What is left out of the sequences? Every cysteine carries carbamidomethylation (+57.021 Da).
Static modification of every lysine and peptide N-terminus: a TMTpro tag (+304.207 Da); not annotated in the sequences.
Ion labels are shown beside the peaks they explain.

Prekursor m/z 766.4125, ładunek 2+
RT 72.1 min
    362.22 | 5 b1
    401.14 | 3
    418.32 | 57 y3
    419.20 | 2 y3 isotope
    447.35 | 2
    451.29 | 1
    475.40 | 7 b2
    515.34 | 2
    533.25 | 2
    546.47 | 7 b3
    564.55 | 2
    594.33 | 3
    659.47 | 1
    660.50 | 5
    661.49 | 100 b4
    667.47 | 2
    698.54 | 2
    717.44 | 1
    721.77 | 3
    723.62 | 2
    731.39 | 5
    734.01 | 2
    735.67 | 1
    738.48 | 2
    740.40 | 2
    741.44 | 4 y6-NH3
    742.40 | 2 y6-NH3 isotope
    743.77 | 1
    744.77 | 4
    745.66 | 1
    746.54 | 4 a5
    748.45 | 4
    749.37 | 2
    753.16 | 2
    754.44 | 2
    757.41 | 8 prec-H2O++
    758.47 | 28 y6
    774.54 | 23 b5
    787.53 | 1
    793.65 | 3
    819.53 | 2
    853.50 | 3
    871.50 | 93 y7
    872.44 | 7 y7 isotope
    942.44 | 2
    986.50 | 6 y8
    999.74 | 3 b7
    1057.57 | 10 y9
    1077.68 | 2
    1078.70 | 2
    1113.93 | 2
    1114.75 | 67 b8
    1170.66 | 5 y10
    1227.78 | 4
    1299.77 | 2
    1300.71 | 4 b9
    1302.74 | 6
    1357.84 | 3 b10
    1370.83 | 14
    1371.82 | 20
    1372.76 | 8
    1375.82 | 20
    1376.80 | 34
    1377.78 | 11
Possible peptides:
#1 GLADIPQDWGR (confidence 99%)
Chemical formula: C62[13C]7H107N17[15N]2O20
Bonds covered: 9 of 10
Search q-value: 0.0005
Protein's organism: Streptomyces venezuelae
Precursor neutral mass: 1530.810 Da

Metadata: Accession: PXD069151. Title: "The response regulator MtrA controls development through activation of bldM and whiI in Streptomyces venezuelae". The sample derives from Streptomyces venezuelae. The sample: strain: NRRL B-65442; material: mycelium from agar colonies; time: 5 days; mixed channels: wild type and mtrA deletion, each on MYM agar and R2YE agar; genome: NZ_CP018074.1. The digestion used trypsin. Instrument used: Orbitrap Eclipse. Fragmentation used: CID. Fragment m/z values are accurate only to about 0.5.